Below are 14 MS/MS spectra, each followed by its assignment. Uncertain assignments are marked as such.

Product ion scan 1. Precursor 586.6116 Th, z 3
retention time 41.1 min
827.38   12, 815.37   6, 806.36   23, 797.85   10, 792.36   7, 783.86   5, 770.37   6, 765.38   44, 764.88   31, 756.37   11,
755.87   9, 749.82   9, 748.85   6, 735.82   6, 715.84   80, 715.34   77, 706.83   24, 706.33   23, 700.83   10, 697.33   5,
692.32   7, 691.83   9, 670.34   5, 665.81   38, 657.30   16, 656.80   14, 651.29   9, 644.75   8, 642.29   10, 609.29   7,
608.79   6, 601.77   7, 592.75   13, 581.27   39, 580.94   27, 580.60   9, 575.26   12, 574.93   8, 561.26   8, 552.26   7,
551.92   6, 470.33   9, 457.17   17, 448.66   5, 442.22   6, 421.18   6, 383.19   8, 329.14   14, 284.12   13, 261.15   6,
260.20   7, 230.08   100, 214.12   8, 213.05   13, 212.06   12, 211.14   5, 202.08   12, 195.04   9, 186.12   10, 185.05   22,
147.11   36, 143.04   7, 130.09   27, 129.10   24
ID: DNVVNAFDSC(+57.02)KPLLK with a calcium ion in place of two protons (+37.947 Da) (unlocalised)
How sure: fairly high, 90%
Protein match: Guanyl-specific ribonuclease pgl-1 (pgl-1, Q9TZQ3) | Taxon: Caenorhabditis elegans | Measured neutral mass: 1756.813 Da
Fragment annotation:
* 147.11 = y1 +K
* 260.20 = y2 +L
* 470.33 = y4 +PL
* 608.79 = y10++
* 665.81 = y11++ +N
* 715.34 = y12++ +V
* 764.88 = y13++ +V
* 230.08 = b2 +DN
* 329.14 = b3 +V
* 644.75 = b11++
* 806.36 = b14++ +PLL
* 129.10 = y1-H2O
* 130.09 = y1-NH3
* 656.80 = y11-H2O++
* 657.30 = y11-NH3++
* 706.33 = y12-H2O++
* 706.83 = y12-NH3++
* 755.87 = y13-H2O++
* 212.06 = b2-H2O
* 213.05 = b2-NH3
* 797.85 = b14-NH3++
* 202.08 = a2
* 580.60 = precursor-H2O+++
* 580.94 = precursor-NH3+++
* 186.12 = internal-NV-CO
* 211.14 = internal-PL
* 214.12 = internal-NV
* 581.27 = precursor-NH3+++ 13C
* 609.29 = y10++ 13C
* 715.84 = y12++ 13C
* 756.37 = y13-H2O++ 13C
* 765.38 = y13++ 13C

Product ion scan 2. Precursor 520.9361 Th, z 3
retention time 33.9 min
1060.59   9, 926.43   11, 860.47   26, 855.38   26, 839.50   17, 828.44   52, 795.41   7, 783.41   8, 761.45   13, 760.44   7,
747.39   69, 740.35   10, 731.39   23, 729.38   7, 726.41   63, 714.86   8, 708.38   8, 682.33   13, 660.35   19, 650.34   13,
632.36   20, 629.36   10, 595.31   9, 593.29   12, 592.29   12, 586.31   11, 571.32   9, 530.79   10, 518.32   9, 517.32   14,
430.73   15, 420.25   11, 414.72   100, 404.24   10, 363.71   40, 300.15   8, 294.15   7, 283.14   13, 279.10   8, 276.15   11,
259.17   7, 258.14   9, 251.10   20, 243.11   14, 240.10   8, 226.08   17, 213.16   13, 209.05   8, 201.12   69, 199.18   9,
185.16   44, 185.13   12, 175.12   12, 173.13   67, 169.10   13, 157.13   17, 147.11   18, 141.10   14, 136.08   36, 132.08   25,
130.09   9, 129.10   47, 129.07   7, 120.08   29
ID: NQQESLIDDLKEK isolated at M+1
How sure: high, 99%
PTMs: none | Molecular formula: C65H110N18O26 | Bond coverage: 10 of 12 | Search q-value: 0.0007 | Protein match: HoloCentric chromosome binding Protein (hcp-2, Q22257) | Taxon: Caenorhabditis elegans | Measured neutral mass: 1559.786 Da (M+1 peak)
Fragment annotation:
* 147.11 = y1 +K
* 276.15 = y2 +E
* 404.24 = y3 +K
* 517.32 = y4 +L
* 259.17 = y4++
* 632.36 = y5 +D
* 747.39 = y6 +D
* 860.47 = y7 +I
* 430.73 = y7++
* 1060.59 = y9 +SL
* 530.79 = y9++
* 595.31 = y10++ +E
* 243.11 = b2 +NQ
* 129.10 = y1-H2O
* 130.09 = y1-NH3
* 258.14 = y2-H2O
* 729.38 = y6-H2O
* 586.31 = y10-H2O++
* 650.34 = y11-H2O++
* 714.86 = y12-NH3++
* 226.08 = b2-NH3
* 795.41 = b7-H2O

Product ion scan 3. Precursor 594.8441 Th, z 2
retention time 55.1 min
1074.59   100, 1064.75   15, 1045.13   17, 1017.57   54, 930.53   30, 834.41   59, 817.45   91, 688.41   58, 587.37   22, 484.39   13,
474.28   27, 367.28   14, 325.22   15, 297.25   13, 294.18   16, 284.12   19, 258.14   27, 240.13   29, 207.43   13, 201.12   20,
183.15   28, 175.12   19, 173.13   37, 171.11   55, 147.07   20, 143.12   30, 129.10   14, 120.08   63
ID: IGSLETLWLR isolated at M+1
How sure: high, 99%
PTMs: none | Molecular formula: C55H90N14O15 | Bond coverage: 8 of 9 | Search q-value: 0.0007 | Protein match: Leucine-rich repeat protein soc-2 (soc-2, Q22875) | Taxon: Caenorhabditis elegans | Measured neutral mass: 1187.674 Da (M+1 peak)
Fragment annotation:
* 175.12 = y1 +R
* 474.28 = y3 +WL
* 587.37 = y4 +L
* 688.41 = y5 +T
* 817.45 = y6 +E
* 930.53 = y7 +L
* 1017.57 = y8 +S
* 1074.59 = y9 +G
* 171.11 = b2 +IG
* 258.14 = b3 +S
* 240.13 = b3-H2O
* 143.12 = a2
* 173.13 = internal-SL-CO
* 201.12 = internal-SL

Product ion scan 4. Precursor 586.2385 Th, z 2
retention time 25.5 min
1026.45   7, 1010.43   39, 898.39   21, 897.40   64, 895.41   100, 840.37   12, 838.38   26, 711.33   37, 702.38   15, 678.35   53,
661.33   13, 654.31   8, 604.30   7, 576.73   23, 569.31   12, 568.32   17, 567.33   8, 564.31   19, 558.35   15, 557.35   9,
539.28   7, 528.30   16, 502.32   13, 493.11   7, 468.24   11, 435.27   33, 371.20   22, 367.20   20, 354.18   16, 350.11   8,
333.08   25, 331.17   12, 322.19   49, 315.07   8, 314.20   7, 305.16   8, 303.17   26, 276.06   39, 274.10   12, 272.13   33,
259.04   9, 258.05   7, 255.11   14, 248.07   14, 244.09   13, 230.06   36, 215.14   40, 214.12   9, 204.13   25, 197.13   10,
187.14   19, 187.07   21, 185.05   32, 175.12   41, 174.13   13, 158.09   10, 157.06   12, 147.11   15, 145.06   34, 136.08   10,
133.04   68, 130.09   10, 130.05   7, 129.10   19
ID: C(+57.02)DGC(+57.02)NEIFR isolated at M+1
How sure: high, 99%
PTMs: carbamidomethylation on C1 and carbamidomethylation on C4 | Molecular formula: C46H71N15O17S2 | Bond coverage: 8 of 8 | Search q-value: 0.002 | Protein match: Protein espinas (lim-9, A0A0K3AQM0) | Taxon: Caenorhabditis elegans | Measured neutral mass: 1170.462 Da (M+1 peak)
Fragment annotation:
* 175.12 = y1 +R
* 322.19 = y2 +F
* 435.27 = y3 +I
* 564.31 = y4 +E
* 678.35 = y5 +N
* 838.38 = y6 +C(+57.02)
* 895.41 = y7 +G
* 1010.43 = y8 +D
* 276.06 = b2 +C(+57.02)D
* 333.08 = b3 +G
* 493.11 = b4 +C(+57.02)
* 158.09 = y1-NH3
* 305.16 = y2-NH3
* 661.33 = y5-NH3
* 331.17 = y5-NH3++
* 258.05 = b2-H2O
* 315.07 = b3-H2O
* 133.04 = a1
* 248.07 = a2
* 576.73 = precursor-H2O++
* 244.09 = internal-NE

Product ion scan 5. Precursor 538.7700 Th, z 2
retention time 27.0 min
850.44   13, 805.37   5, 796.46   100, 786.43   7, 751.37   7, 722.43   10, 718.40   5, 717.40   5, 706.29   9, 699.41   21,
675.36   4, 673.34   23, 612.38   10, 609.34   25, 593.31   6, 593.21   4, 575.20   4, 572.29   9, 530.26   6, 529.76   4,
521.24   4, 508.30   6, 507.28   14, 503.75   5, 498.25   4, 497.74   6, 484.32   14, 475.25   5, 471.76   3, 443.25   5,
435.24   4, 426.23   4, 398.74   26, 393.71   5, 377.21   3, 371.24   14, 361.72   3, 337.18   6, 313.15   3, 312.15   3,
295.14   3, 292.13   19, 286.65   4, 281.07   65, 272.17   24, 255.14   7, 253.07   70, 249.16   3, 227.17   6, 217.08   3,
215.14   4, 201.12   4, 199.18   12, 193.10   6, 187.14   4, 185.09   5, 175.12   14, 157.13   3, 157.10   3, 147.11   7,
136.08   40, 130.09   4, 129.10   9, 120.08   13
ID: C(+39.99)HPSQLVPR
How sure: medium, 75%
Measured neutral mass: 1075.525 Da
Fragment annotation:
* 175.12 = y1 +R
* 272.17 = y2 +P
* 371.24 = y3 +V
* 484.32 = y4 +L
* 612.38 = y5 +Q
* 699.41 = y6 +S
* 796.46 = y7 +P
* 398.74 = y7++
* 281.07 = b2 +C(+39.99)H
* 593.21 = b5 +PSQ
* 706.29 = b6 +L
* 805.37 = b7 +V
* 255.14 = y2-NH3
* 575.20 = b5-H2O
* 253.07 = a2
* 529.76 = precursor-H2O++
* 157.10 = internal-PS-CO
* 185.09 = internal-PS
* 295.14 = internal-PSQ-H2O
* 313.15 = internal-PSQ
* 426.23 = internal-PSQL

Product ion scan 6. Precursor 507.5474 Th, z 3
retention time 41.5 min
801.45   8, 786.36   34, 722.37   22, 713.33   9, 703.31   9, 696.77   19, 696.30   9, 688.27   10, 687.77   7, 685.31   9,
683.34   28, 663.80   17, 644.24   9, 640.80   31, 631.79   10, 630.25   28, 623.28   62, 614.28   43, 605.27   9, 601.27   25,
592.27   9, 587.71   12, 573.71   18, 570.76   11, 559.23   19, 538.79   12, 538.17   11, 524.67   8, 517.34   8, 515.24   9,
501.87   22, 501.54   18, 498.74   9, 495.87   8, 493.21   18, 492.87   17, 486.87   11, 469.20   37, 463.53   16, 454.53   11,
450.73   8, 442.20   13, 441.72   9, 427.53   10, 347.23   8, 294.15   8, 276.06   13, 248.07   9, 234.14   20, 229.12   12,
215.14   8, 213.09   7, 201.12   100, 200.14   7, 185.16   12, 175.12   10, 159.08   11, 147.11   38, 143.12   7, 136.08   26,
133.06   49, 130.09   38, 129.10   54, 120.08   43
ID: DC(+57.02)SEEPTFAVLSK plus a calcium ion in place of two protons (+37.947 Da), site not determined
How sure: fairly high, 90%
Measured neutral mass: 1519.620 Da
Fragment annotation:
* 147.11 = y1 +K
* 234.14 = y2 +S
* 347.23 = y3 +L
* 517.34 = y5 +AV
* 515.24 = y9++
* 623.28 = y11++ +SE
* 703.31 = y12++ +C(+57.02)
* 469.20 = y12+++
* 276.06 = b2 +DC(+57.02)
* 129.10 = y1-H2O
* 130.09 = y1-NH3
* 215.14 = y4-NH3++
* 570.76 = y10-H2O++
* 614.28 = y11-H2O++
* 248.07 = a2
* 501.54 = precursor-H2O+++
* 501.87 = precursor-NH3+++
* 120.08 = imm F

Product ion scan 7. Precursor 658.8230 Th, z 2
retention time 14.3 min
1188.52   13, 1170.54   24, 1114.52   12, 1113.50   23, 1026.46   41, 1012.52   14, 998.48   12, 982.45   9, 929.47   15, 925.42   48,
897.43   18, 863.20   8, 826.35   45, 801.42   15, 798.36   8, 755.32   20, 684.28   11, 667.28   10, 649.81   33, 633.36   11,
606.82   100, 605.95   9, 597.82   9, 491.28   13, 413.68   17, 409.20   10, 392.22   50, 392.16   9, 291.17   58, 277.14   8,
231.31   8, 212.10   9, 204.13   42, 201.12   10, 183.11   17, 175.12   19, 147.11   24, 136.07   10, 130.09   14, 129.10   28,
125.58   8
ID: C(+57.02)RQ(-17.03)QGAAAVTSGK
How sure: very low, 35%
Other possibilities: C(+57.02)RQQ(-17.03)GAAAVTSGK [very low, 35%]
The doubt is over which residue is modified.
Measured neutral mass: 1315.631 Da
Fragment annotation (top candidate):
* 147.11 = y1 +K
* 204.13 = y2 +G
* 291.17 = y3 +S
* 392.22 = y4 +T
* 491.28 = y5 +V
* 633.36 = y7 +AA
* 684.28 = b6
* 755.32 = b7 +A
* 826.35 = b8 +A
* 413.68 = b8++
* 925.42 = b9 +V
* 1026.46 = b10 +T
* 1113.50 = b11 +S
* 1170.54 = b12 +G
* 129.10 = y1-H2O
* 130.09 = y1-NH3
* 798.36 = a8
* 897.43 = a9
* 998.48 = a10
* 649.81 = precursor-H2O++
* 183.11 = internal-VT-H2O
* 201.12 = internal-VT

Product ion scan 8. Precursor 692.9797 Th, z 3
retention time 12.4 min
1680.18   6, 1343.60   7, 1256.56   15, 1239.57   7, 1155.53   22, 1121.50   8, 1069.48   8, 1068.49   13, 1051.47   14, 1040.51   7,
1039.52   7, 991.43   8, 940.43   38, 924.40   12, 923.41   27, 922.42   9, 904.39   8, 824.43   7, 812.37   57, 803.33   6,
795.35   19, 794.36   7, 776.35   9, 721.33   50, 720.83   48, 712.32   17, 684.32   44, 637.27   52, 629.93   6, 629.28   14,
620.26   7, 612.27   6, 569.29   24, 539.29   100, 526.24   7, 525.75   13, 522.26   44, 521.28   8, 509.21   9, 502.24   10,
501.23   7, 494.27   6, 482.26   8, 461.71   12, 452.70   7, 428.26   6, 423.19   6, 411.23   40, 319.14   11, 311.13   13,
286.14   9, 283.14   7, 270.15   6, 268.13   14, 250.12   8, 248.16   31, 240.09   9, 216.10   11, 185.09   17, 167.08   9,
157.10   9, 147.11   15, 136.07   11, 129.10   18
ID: KS(+79.97)NVQPSTSQQQDSAYTK
How sure: high, 98%
PTMs: phosphorylation on S2 | Molecular formula: C82H134N25O36P | Bond coverage: 13 of 17 | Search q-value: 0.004 | Protein match: Guanyl-specific ribonuclease pgl-1 (pgl-1, Q9TZQ3) | Taxon: Caenorhabditis elegans | Measured neutral mass: 2075.917 Da
Fragment annotation:
* 147.11 = y1 +K
* 248.16 = y2 +T
* 482.26 = y4 +AY
* 569.29 = y5 +S
* 684.32 = y6 +D
* 812.37 = y7 +Q
* 940.43 = y8 +Q
* 1068.49 = y9 +Q
* 1155.53 = y10 +S
* 1256.56 = y11 +T
* 1343.60 = y12 +S
* 720.83 = y13++ +P
* 509.21 = b4
* 637.27 = b5 +Q
* 319.14 = b5++
* 129.10 = y1-H2O
* 794.36 = y7-H2O
* 795.35 = y7-NH3
* 922.42 = y8-H2O
* 923.41 = y8-NH3
* 461.71 = y8-H2O++
* 1051.47 = y9-NH3
* 525.75 = y9-H2O++
* 526.24 = y9-NH3++
* 712.32 = y13-NH3++
* 776.35 = y14-NH3++
* 411.23 = b4-H3PO4
* 539.29 = b5-H3PO4
* 270.15 = b5-H3PO4++
* 803.33 = b7-H2O
* 824.43 = b8-H3PO4
* 904.39 = b8-H2O
* 452.70 = b8-H2O++
* 991.43 = b9-H2O
* 157.10 = internal-PS-CO
* 167.08 = internal-PS-H2O
* 185.09 = internal-PS
* 216.10 = internal-SQ
* 268.13 = internal-PST-H2O
* 286.14 = internal-PST
* 501.23 = internal-PSTSQ
* 629.28 = internal-PSTSQQ
* 136.07 = imm Y
* 721.33 = y13++ 13C

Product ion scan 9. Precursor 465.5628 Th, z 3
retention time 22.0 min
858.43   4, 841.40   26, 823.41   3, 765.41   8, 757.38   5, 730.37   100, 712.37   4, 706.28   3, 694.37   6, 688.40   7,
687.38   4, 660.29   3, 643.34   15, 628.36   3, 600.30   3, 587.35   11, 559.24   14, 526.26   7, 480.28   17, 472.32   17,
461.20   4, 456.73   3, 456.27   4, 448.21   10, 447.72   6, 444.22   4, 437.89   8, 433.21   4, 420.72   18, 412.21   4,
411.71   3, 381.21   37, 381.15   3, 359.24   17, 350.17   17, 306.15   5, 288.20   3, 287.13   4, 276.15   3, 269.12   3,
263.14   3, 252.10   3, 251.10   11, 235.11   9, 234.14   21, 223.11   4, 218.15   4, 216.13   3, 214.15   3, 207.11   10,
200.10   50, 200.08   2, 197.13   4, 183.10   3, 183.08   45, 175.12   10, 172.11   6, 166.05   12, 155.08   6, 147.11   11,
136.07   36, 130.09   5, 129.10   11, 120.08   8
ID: DRTADM(+15.99)TDIALR isolated at M+1
How sure: fairly high, 90%
PTMs: oxidation on M6 | Molecular formula: C55H96N18O22S | Bond coverage: 8 of 11 | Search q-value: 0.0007 | Protein match: HTH OST-type domain-containing protein (lotr-1, A5Z2T6) | Taxon: Caenorhabditis elegans | Measured neutral mass: 1393.667 Da (M+1 peak)
Fragment annotation:
* 175.12 = y1 +R
* 288.20 = y2 +L
* 359.24 = y3 +A
* 472.32 = y4 +I
* 587.35 = y5 +D
* 688.40 = y6 +T
* 444.22 = b4
* 559.24 = b5 +D
* 706.28 = b6 +M(+15.99)

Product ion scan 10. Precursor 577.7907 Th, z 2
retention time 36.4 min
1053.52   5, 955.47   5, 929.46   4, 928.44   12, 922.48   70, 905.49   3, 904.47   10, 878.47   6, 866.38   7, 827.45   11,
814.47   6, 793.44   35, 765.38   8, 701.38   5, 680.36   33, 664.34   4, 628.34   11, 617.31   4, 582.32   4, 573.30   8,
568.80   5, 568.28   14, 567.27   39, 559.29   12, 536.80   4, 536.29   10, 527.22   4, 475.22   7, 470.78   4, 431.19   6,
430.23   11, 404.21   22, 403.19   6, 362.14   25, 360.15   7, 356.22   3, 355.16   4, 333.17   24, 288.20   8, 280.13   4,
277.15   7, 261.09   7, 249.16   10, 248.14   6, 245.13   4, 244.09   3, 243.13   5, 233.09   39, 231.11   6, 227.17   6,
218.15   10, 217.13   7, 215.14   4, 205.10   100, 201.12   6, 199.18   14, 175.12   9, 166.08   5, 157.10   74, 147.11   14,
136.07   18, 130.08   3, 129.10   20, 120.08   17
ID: TMELIYAGEK
How sure: high, 99%
PTMs: none | Molecular formula: C51H83N11O17S | Bond coverage: 8 of 9 | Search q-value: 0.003 | Protein match: Vitellogenin-6 (vit-6, P18948) | Taxon: Caenorhabditis elegans | Measured neutral mass: 1153.567 Da
Fragment annotation:
* 147.11 = y1 +K
* 333.17 = y3 +GE
* 404.21 = y4 +A
* 567.27 = y5 +Y
* 680.36 = y6 +I
* 793.44 = y7 +L
* 922.48 = y8 +E
* 1053.52 = y9 +M
* 233.09 = b2 +TM
* 362.14 = b3 +E
* 475.22 = b4 +L
* 129.10 = y1-H2O
* 130.08 = y1-NH3
* 904.47 = y8-H2O
* 205.10 = a2
* 199.18 = internal-LI-CO
* 215.14 = internal-EL-CO
* 227.17 = internal-LI
* 243.13 = internal-EL
* 249.16 = internal-IY-CO
* 261.09 = internal-ME
* 277.15 = internal-IY
* 356.22 = internal-ELI
* 136.07 = imm Y

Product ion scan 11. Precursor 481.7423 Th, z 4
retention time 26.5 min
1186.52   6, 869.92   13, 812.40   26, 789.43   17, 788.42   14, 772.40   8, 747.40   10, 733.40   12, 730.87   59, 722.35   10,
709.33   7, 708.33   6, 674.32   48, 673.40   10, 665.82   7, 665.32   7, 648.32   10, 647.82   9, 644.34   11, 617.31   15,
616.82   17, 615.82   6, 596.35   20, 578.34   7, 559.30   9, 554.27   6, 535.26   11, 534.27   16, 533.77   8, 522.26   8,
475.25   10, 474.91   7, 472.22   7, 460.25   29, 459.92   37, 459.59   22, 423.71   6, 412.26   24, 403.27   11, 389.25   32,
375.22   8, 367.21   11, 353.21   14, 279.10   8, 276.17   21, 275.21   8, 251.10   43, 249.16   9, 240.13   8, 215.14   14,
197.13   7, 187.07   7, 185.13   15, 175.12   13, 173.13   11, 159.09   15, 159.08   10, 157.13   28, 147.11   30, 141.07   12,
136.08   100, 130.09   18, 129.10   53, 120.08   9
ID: IADYLDDRIESNDQKK isolated at M+1
How sure: high, 99%
PTMs: none | Molecular formula: C81H131N23O31 | Bond coverage: 9 of 15 | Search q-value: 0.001 | Protein match: Uncharacterized protein (C36B1.11, Q93345) | Taxon: Caenorhabditis elegans | Measured neutral mass: 1922.940 Da (M+1 peak)
Fragment annotation:
* 147.11 = y1 +K
* 275.21 = y2 +K
* 403.27 = y3 +Q
* 559.30 = y9++
* 616.82 = y10++ +D
* 674.32 = y11++ +D
* 730.87 = y12++ +L
* 812.40 = y13++ +Y
* 869.92 = y14++ +D
* 185.13 = b2 +IA
* 129.10 = y1-H2O
* 130.09 = y1-NH3
* 665.32 = y11-H2O++
* 665.82 = y11-NH3++
* 722.35 = y12-NH3++
* 157.13 = a2
* 136.08 = imm Y

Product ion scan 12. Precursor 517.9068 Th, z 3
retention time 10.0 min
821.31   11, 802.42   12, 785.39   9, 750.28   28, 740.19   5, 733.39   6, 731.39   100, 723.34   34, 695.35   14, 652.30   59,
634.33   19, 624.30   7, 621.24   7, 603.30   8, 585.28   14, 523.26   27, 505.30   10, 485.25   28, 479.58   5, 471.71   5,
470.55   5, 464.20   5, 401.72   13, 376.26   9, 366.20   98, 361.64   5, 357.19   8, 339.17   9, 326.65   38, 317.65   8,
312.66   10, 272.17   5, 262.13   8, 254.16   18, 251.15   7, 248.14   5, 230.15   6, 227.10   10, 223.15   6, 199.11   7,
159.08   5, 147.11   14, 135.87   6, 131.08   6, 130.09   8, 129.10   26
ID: RPAS(+79.97)EEAPEETKK
How sure: fairly high, 95%
PTMs: phosphorylation on S4 | Molecular formula: C61H103N18O27P | Bond coverage: 8 of 12 | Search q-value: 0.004 | Protein match: Tetratricopeptide SHNi-TPR domain-containing protein (nasp-2, O17687) | Taxon: Caenorhabditis elegans | Measured neutral mass: 1550.699 Da
Fragment annotation:
* 147.11 = y1 +K
* 376.26 = y3 +TK
* 505.30 = y4 +E
* 634.33 = y5 +E
* 731.39 = y6 +P
* 366.20 = y6++
* 802.42 = y7 +A
* 401.72 = y7++
* 254.16 = b2 +RP
* 621.24 = b5 +AS(+79.97)E
* 750.28 = b6 +E
* 821.31 = b7 +A
* 129.10 = y1-H2O
* 130.09 = y1-NH3
* 357.19 = y6-H2O++
* 785.39 = y7-NH3
* 523.26 = b5-H3PO4
* 262.13 = b5-H3PO4++
* 652.30 = b6-H3PO4
* 326.65 = b6-H3PO4++
* 723.34 = b7-H3PO4
* 485.25 = precursor-H3PO4+++
* 199.11 = internal-PE-CO
* 227.10 = internal-PE
* 230.15 = internal-TK
* 585.28 = internal-PEETK

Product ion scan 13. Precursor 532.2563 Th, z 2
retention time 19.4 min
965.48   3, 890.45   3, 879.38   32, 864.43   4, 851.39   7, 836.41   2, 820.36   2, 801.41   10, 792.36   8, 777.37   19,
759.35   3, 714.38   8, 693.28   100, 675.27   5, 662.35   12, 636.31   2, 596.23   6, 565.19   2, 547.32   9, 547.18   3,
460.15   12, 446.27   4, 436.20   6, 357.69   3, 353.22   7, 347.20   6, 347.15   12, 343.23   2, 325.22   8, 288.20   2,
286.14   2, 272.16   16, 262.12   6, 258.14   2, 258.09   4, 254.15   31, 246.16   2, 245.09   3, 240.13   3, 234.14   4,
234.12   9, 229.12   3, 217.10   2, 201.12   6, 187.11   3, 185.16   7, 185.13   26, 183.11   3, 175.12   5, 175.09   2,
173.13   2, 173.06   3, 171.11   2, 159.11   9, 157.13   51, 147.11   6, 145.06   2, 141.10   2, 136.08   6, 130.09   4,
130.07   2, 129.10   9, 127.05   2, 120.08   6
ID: GDLDDTVTAR isolated at M+1
How sure: fairly high, 90%
PTMs: none | Molecular formula: C42H71N13O19 | Bond coverage: 8 of 9 | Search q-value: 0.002 | Protein match: BRCA1-associated protein homolog 2 (brap-2, Q95QN6) | Taxon: Caenorhabditis elegans | Measured neutral mass: 1062.498 Da (M+1 peak)
Fragment annotation:
* 175.12 = y1 +R
* 246.16 = y2 +A
* 347.20 = y3 +T
* 446.27 = y4 +V
* 547.32 = y5 +T
* 662.35 = y6 +D
* 777.37 = y7 +D
* 890.45 = y8 +L
* 173.06 = b2 +GD
* 286.14 = b3 +L
* 759.35 = y7-H2O
* 145.06 = a2
* 258.14 = a3

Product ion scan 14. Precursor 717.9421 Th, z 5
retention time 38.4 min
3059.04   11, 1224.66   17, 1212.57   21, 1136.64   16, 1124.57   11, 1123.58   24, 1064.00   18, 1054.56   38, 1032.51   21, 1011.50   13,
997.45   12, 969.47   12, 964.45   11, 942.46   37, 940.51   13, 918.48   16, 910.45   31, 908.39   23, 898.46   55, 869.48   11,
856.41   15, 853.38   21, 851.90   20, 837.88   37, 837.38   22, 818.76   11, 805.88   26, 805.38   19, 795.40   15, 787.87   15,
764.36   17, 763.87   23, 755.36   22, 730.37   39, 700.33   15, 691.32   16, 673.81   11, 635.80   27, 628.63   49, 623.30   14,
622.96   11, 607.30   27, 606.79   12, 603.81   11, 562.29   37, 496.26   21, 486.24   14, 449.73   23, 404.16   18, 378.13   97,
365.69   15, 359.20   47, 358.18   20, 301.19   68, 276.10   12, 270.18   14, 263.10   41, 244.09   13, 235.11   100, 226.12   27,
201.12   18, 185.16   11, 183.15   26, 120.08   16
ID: DFDLGM(+15.99)GRPGGLGGLGGEPIMQQM(+31.99)PQPAPHHPSR
How sure: very low, 20%
Other possibilities: DFDLGM(+15.99)GRPGGLGGLGGEPIM(+31.99)QQMPQPAPHHPSR [very low, 15%]
The doubt is over which residue is modified.
Measured neutral mass: 3584.674 Da
Fragment annotation (top candidate):
* 359.20 = y3 +PSR
* 496.26 = y4 +H
* 730.37 = y6 +PH
* 365.69 = y6++
* 898.46 = y8 +PA
* 449.73 = y8++
* 1123.58 = y10 +PQ
* 562.29 = y10++
* 837.38 = y14++
* 942.46 = y16++ +PI
* 628.63 = y16+++
* 1064.00 = y19++ +GGE
* 263.10 = b2 +DF
* 378.13 = b3 +D
* 908.39 = b8
* 673.81 = b14++
* 851.90 = b18++
* 235.11 = a2
* 226.12 = internal-PQ
* 244.09 = internal-GGE
* 120.08 = imm F
* 837.88 = y14++ 13C

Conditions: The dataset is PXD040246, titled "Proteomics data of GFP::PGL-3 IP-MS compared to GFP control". Species: Caenorhabditis elegans. Recorded for this sample: material: embryos; treatment: heat stress (26 °C); extract: GFP-Trap immunoprecipitation. enzyme=trypsin. Which instrument and fragmentation? Orbitrap Exploris 480 and HCD.